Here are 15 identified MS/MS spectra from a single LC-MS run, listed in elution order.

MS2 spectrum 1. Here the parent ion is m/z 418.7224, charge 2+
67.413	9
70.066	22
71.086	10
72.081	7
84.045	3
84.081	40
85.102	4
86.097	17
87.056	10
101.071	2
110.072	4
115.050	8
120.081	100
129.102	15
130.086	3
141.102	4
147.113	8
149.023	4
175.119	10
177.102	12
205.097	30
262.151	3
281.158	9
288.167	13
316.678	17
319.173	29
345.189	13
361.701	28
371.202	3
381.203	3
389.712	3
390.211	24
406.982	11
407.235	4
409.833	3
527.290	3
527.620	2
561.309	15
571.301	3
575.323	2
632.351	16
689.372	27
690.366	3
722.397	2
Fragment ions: 175.12 y1 +R; 262.15 y2 +S; 319.17 y3 +G; 561.31 y4 +K(+114.04); 281.16 y4^2; 632.35 y5 +A; 316.68 y5^2; 689.37 y6 +G; 345.19 y6^2; 205.10 b2 +FG; 177.10 a2; 371.20 int. GAK(+114.04); 120.08 immonium F
Rank 1: FGAK(+114.04)GSR
How sure: almost certain
Chemical formula: C35H57N13O11

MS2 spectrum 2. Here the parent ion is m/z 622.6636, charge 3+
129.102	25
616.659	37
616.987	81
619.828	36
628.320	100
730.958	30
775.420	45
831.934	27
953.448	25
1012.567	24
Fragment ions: 1012.57 y8; 619.83 y10^2 +PE; 775.42 y13^2 +PLT; 628.32 b5; 831.93 b13^2; 129.10 y1-H2O; 616.66 p-H2O^3; 616.99 p-NH3^3
Rank 1: C(+57.02)RPLTPEGK(+114.04)QRPQGK
How sure: highly likely
Chemical formula: C77H132N28O24S

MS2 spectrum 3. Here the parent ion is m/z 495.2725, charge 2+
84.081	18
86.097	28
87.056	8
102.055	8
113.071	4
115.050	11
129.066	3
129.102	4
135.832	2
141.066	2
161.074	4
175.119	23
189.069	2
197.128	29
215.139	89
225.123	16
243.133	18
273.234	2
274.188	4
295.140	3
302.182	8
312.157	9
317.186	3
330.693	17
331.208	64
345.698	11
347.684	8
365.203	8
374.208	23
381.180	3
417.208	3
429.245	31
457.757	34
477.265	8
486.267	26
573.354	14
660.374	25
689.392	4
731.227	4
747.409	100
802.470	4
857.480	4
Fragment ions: 175.12 y1 +R; 274.19 y2 +V; 331.21 y3 +G; 660.37 y5 +SK(+114.04); 330.69 y5^2; 747.41 y6 +S; 374.21 y6^2; 243.13 b2 +EL; 365.20 y6-H2O^2; 225.12 b2-H2O; 312.16 b3-H2O; 102.06 a1; 215.14 a2; 486.27 p-H2O^2; 417.21 int. SSK(+114.04); 86.10 immonium L/I
Rank 1: ELSSK(+114.04)GVR
How sure: almost certain
Chemical formula: C40H72N14O15

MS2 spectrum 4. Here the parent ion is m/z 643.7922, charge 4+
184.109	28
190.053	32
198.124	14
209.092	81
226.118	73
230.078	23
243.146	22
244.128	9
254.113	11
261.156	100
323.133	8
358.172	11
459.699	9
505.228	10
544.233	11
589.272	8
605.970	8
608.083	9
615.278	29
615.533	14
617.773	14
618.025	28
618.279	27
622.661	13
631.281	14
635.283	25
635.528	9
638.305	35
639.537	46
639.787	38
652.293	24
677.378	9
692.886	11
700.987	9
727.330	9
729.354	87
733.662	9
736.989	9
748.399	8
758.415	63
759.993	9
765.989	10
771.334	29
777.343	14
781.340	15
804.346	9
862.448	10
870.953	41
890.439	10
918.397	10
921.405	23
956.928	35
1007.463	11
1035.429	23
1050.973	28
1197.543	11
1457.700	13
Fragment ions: 261.16 y2 +NK; 505.23 y4 +ED; 652.29 y5 +F; 781.34 y6 +E; 918.40 y7 +H; 459.70 y7^2; 1457.70 y11; 729.35 y11^2; 921.41 y14^2 +C(+57.02)SH; 956.93 y15^2 +A; 1007.46 y16^2 +T; 1050.97 y17^2 +S; 700.99 y17^3; 777.34 y19^3 +DN; 615.28 y20^4 +K; 243.15 b2 +NK; 358.17 b3 +D; 771.33 b19^3; 244.13 y2-NH3; 226.12 b2-NH3; 639.54 p-NH3^4; 230.08 int. DN; 615.53 y20^4 isotope; 639.79 p-NH3^4 isotope
Rank 1: NKDNSTAC(+57.02)SHPVTK(+114.04)HEFEDNK
How sure: almost certain
Chemical formula: C105H162N34O40S

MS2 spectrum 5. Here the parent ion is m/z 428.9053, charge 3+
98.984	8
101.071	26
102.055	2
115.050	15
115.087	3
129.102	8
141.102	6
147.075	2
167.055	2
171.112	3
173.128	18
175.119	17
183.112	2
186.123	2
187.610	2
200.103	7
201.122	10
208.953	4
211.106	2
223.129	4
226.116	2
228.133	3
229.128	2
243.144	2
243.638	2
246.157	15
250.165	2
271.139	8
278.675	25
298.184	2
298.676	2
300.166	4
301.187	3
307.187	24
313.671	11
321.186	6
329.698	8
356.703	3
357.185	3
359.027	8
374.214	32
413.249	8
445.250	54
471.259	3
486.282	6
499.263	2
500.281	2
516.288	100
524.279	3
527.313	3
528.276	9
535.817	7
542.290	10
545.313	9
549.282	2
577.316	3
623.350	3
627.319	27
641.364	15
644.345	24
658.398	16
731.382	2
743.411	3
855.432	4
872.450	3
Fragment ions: 175.12 y1 +R; 246.16 y2 +A; 374.21 y3 +Q; 187.61 y3^2; 445.25 y4 +A; 223.13 y4^2; 516.29 y5 +A; 644.35 y6 +Q; 743.41 y7 +V; 872.45 y8 +E; 171.11 b2 +LG; 413.25 b3 +K(+114.04); 542.29 b4 +E; 641.36 b5 +V; 321.19 b5^2; 229.13 y2-NH3; 357.19 y3-NH3; 499.26 y5-NH3; 627.32 y6-NH3; 855.43 y8-NH3; 549.28 y9-NH3^2; 524.28 b4-H2O; 623.35 b5-H2O; 200.10 int. QA; 228.13 int. VQ; 271.14 int. QAA; 300.17 int. GK(+114.04); 528.28 int. GK(+114.04)EV; 101.07 immonium Q; 102.06 immonium E
Rank 1: LGK(+114.04)EVQAAQAR
How sure: almost certain
Chemical formula: C53H93N19O18

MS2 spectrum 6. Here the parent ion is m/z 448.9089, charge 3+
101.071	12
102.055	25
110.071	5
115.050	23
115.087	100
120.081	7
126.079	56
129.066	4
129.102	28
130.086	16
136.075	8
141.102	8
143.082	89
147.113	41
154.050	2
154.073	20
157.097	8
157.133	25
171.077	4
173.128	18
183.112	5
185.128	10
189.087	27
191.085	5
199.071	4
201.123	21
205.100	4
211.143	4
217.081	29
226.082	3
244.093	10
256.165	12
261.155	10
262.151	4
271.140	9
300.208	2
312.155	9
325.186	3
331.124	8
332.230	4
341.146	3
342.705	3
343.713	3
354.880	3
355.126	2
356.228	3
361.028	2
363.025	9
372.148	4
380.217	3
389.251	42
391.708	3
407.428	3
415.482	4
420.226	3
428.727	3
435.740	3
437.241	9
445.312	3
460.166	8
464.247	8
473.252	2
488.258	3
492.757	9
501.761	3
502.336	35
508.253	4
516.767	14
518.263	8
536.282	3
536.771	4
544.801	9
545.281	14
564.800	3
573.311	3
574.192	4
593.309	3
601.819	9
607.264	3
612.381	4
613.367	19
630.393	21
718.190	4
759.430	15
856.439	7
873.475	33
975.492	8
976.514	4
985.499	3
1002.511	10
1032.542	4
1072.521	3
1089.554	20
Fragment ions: 147.11 y1 +K; 389.25 y2 +K(+114.04); 502.34 y3 +L; 630.39 y4 +Q; 759.43 y5 +E; 380.22 y5^2; 873.48 y6 +N; 437.24 y6^2; 1002.51 y7 +E; 501.76 y7^2; 1089.55 y8 +S; 545.28 y8^2; 601.82 y9^2 +L; 143.08 b2 +AA; 256.17 b3 +L; 129.10 y1-H2O; 130.09 y1-NH3; 612.38 y4-H2O; 613.37 y4-NH3; 856.44 y6-NH3; 428.73 y6-NH3^2; 985.50 y7-NH3; 492.76 y7-H2O^2; 1072.52 y8-NH3; 536.28 y8-H2O^2; 536.77 y8-NH3^2; 593.31 y9-NH3^2; 325.19 b4-H2O; 115.09 a2; 157.13 int. AL-CO; 173.13 int. LS-CO; 183.11 int. LS-H2O; 185.13 int. AL; 189.09 int. SE-CO; 199.07 int. SE-H2O; 201.12 int. LS; 217.08 int. SE; 226.08 int. EN-H2O; 244.09 int. EN; 331.12 int. SEN; 356.23 int. LK(+114.04); 372.15 int. NEQ; 460.17 int. SENE; 101.07 immonium Q; 102.06 immonium E
Rank 1: AALSENEQLK(+114.04)K
How sure: almost certain
Chemical formula: C56H97N17O21

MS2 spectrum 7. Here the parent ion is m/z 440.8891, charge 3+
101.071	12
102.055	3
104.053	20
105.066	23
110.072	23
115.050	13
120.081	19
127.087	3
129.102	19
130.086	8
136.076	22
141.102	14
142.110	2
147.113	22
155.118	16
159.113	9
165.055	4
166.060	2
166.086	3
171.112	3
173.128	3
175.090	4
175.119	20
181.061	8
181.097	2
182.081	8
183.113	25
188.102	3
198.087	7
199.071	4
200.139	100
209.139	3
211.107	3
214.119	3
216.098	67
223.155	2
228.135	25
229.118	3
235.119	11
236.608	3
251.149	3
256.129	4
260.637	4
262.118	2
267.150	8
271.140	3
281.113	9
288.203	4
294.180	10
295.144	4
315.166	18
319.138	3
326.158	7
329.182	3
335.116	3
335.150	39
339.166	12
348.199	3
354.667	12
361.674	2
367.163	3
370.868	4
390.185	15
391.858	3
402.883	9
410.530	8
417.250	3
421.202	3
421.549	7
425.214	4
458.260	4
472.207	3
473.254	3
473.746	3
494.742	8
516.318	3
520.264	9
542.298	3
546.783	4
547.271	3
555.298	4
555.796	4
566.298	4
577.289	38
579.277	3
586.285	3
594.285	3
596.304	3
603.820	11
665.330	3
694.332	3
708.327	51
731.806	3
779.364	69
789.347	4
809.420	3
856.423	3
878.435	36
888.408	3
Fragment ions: 175.12 y1 +R; 335.15 y2 +C(+57.02); 577.29 y3 +K(+114.04); 708.33 y4 +M; 354.67 y4^2; 779.36 y5 +A; 390.19 y5^2; 878.44 y6 +V; 547.27 y8^2 +SQ; 228.14 b2 +NL; 315.17 b3 +S; 542.30 b5 +QV; 211.11 b2-NH3; 425.21 b4-H2O; 596.30 b6-NH3; 200.14 a2; 171.11 int. VA; 188.10 int. SQ-CO; 198.09 int. SQ-H2O; 216.10 int. SQ; 329.18 int. LSQ; 101.07 immonium Q; 104.05 immonium M
Rank 1: NLSQVAMK(+114.04)C(+57.02)R
How sure: almost certain
Chemical formula: C52H93N19O17S2

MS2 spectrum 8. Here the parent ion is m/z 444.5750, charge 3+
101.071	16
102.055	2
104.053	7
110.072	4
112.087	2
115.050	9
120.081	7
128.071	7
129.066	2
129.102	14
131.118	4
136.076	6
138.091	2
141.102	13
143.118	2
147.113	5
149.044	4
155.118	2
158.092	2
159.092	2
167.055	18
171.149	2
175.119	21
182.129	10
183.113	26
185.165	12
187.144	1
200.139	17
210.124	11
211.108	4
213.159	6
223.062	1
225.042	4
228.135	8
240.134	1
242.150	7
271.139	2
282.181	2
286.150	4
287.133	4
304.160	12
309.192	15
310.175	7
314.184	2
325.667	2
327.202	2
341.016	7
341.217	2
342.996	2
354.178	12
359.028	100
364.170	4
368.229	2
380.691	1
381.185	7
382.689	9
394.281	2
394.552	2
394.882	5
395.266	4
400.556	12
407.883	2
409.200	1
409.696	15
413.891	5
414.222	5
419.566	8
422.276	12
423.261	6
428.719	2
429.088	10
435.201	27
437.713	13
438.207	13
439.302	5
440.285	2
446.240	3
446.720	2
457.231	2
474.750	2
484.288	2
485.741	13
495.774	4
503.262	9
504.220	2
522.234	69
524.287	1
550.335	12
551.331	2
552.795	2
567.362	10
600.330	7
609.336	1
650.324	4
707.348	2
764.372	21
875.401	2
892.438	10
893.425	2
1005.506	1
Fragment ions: 175.12 y1 +R; 304.16 y2 +E; 435.20 y3 +M; 522.23 y4 +S; 764.37 y5 +K(+114.04); 382.69 y5^2; 892.44 y6 +Q; 446.72 y6^2; 1005.51 y7 +L; 503.26 y7^2; 552.80 y8^2 +V; 228.14 b2 +QV; 327.20 b3 +V; 440.29 b4 +L; 158.09 y1-NH3; 286.15 y2-H2O; 287.13 y2-NH3; 504.22 y4-H2O; 875.40 y6-NH3; 437.71 y6-H2O^2; 438.21 y6-NH3^2; 210.12 b2-H2O; 211.11 b2-NH3; 309.19 b3-H2O; 310.18 b3-NH3; 422.28 b4-H2O; 423.26 b4-NH3; 550.34 b5-H2O; 101.07 a1; 200.14 a2; 185.17 int. VL-CO; 213.16 int. VL; 242.15 int. LQ; 341.22 int. VLQ; 484.29 int. LQK(+114.04); 102.06 immonium E; 104.05 immonium M; 112.09 immonium R-NH3
Rank 1: QVVLQK(+114.04)SMER
How sure: almost certain
Chemical formula: C55H98N18O18S

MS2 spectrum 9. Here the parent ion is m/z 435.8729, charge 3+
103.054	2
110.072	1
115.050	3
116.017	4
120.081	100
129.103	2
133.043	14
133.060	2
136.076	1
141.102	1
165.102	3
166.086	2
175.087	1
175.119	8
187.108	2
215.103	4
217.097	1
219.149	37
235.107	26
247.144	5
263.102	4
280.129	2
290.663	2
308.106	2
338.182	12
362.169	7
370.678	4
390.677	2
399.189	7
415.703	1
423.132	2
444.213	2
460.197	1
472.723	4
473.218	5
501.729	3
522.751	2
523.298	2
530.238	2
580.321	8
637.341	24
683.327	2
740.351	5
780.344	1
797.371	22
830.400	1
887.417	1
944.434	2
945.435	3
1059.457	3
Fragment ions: 175.12 y1 +R; 338.18 y2 +Y; 580.32 y3 +K(+114.04); 290.66 y3^2; 637.34 y4 +G; 797.37 y5 +C(+57.02); 399.19 y5^2; 944.43 y6 +F; 472.72 y6^2; 1059.46 y7 +D; 530.24 y7^2; 247.14 b2 +FV; 362.17 b3 +D; 780.34 y5-NH3; 390.68 y5-NH3^2; 219.15 a2; 187.11 int. VD-CO; 215.10 int. VD; 235.11 int. DF-CO; 263.10 int. DF; 308.11 int. FC(+57.02); 423.13 int. DFC(+57.02); 460.20 int. C(+57.02)GK(+114.04); 120.08 immonium F; 133.04 immonium C(cam); 136.08 immonium Y
Rank 1: FVDFC(+57.02)GK(+114.04)YR
How sure: almost certain
Chemical formula: C59H84N16O16S

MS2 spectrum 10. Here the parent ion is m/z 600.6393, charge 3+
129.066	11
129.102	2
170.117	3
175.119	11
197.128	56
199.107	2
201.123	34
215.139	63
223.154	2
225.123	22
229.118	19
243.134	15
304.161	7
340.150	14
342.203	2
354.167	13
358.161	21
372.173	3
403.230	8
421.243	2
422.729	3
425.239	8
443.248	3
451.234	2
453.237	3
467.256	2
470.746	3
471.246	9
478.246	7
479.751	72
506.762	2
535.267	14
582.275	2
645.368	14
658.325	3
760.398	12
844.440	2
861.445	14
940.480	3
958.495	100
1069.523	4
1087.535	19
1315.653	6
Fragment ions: 175.12 y1 +R; 304.16 y2 +E; 403.23 y3 +V; 645.37 y4 +K(+114.04); 760.40 y5 +D; 861.45 y6 +T; 958.50 y7 +P; 479.75 y7^2; 1087.54 y8 +E; 1315.65 y10 +DI; 658.33 y10^2; 243.13 b2 +EI; 372.17 b3 +E; 940.48 y7-H2O; 470.75 y7-H2O^2; 1069.52 y8-H2O; 535.27 y8-H2O^2; 225.12 b2-H2O; 354.17 b3-H2O; 467.26 b4-H2O; 582.28 b5-H2O; 215.14 a2; 199.11 int. PT; 201.12 int. ID-CO; 229.12 int. ID; 340.15 int. EID-H2O; 342.20 int. IDI; 358.16 int. EID; 471.25 int. IEID
Rank 1: EIEIDIEPTDK(+114.04)VER
How sure: almost certain
Chemical formula: C76H126N20O30

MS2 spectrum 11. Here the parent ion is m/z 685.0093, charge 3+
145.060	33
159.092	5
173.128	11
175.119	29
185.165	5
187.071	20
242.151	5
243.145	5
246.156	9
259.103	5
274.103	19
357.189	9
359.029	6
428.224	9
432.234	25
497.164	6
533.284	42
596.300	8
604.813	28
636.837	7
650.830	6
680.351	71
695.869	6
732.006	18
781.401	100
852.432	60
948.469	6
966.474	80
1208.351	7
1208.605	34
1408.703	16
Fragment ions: 175.12 y1 +R; 246.16 y2 +A; 432.23 y3 +W; 533.28 y4 +T; 680.35 y5 +F; 781.40 y6 +T; 852.43 y7 +A; 966.47 y8 +N; 1208.61 y9 +K(+114.04); 604.81 y9^2; 145.06 b2 +SG; 274.10 b3 +E; 948.47 y8-H2O; 596.30 y9-NH3^2; 695.87 y11-H2O^2; 187.07 int. GE; 259.10 int. GNS; 357.19 int. K(+114.04)N; 428.22 int. K(+114.04)NA; 159.09 immonium W
Rank 1: SGEGNSITVK(+114.04)NATFTWAR
How sure: almost certain
Chemical formula: C88H137N27O30

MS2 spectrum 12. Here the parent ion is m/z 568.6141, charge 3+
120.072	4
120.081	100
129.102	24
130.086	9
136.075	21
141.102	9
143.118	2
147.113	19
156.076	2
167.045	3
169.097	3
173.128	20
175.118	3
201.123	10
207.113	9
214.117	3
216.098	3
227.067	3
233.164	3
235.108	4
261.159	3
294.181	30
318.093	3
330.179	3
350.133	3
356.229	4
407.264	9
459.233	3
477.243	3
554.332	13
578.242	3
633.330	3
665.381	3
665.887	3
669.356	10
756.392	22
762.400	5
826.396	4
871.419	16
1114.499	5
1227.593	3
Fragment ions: 147.11 y1 +K; 294.18 y2 +F; 407.26 y3 +I; 554.33 y4 +F; 669.36 y5 +D; 756.39 y6 +S; 871.42 y7 +D; 1114.50 y9 +NE; 1227.59 y10 +L; 235.11 b2 +FS; 477.24 b3 +K(+114.04); 129.10 y1-H2O; 130.09 y1-NH3; 459.23 b3-H2O; 207.11 a2; 233.16 int. FI-CO; 261.16 int. FI; 318.09 int. DSD; 330.18 int. SK(+114.04); 350.13 int. SDF; 356.23 int. K(+114.04)L; 120.08 immonium F
Rank 1: FSK(+114.04)LNEDSDFIFK
How sure: almost certain
Chemical formula: C78H114N18O25

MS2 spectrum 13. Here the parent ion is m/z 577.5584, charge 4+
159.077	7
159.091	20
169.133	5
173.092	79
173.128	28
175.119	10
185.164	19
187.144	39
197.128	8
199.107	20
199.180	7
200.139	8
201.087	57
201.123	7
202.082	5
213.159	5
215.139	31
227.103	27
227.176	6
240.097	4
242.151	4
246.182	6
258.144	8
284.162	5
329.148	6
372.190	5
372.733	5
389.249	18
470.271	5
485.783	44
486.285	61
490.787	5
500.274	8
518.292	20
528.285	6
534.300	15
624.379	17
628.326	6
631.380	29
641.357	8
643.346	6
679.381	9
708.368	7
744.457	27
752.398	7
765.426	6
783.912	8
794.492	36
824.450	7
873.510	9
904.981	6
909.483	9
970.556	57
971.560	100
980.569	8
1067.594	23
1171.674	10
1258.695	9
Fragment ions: 246.18 y2 +VK; 624.38 y5 +HQI; 794.49 y7 +GL; 980.57 y8 +W; 490.79 y8^2; 1067.59 y9 +S; 534.30 y9^2; 783.91 y13^2; 904.98 y14^2 +K(+114.04); 641.36 y15^3 +L; 679.38 y17^3 +GG; 201.09 b2 +AE; 329.15 b4 +AG; 173.09 a2; 470.27 int. GGLK(+114.04); 159.09 immonium W
Rank 1: AEAGGLK(+114.04)EQELSWGLHQIVK
How sure: almost certain
Chemical formula: C102H163N29O32

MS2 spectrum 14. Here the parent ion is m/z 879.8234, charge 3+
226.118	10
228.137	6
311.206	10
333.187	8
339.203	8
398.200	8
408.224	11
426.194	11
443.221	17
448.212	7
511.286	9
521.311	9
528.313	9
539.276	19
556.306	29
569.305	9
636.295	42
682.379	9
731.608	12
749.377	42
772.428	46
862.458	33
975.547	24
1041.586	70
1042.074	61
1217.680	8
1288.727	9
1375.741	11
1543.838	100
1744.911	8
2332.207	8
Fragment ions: 333.19 y3 +SAR; 448.21 y4 +D; 636.30 y6 +ST; 749.38 y7 +L; 862.46 y8 +L; 975.55 y9 +L; 1217.68 y10 +K(+114.04); 1288.73 y11 +A; 1375.74 y12 +S; 1543.84 y14 +PA; 772.43 y14^2; 1041.59 y20^2; 443.22 b5; 556.31 b6 +L; 426.19 b5-NH3; 539.28 b6-NH3; 528.31 a6; 226.12 int. PAG; 339.20 int. LPAG; 569.31 int. PASAK(+114.04)
Rank 1: LGASNLPAGISLPASAK(+114.04)LLLSTDSAR
How sure: highly likely
Chemical formula: C114H197N33O38

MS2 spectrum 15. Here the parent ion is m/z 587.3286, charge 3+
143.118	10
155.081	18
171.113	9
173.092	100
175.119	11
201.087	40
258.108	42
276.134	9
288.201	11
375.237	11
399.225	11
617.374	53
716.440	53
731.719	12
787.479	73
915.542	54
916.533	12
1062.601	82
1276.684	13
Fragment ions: 175.12 y1 +R; 288.20 y2 +L; 375.24 y3 +S; 617.37 y4 +K(+114.04); 716.44 y5 +V; 787.48 y6 +A; 915.54 y7 +Q; 1062.60 y8 +F; 1276.68 y10 +DV; 201.09 b2 +AE; 258.11 b3 +G; 173.09 a2; 143.12 int. GL-CO; 171.11 int. GL; 276.13 int. FQ; 399.23 int. GLLD
Rank 1: AEGLLDVFQAVK(+114.04)SLR
How sure: almost certain
Chemical formula: C78H130N22O24

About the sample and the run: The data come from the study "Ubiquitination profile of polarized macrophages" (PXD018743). Sample species: Mus musculus. The digest was prepared with trypsin. Spectra from Q Exactive, fragmentation method HCD.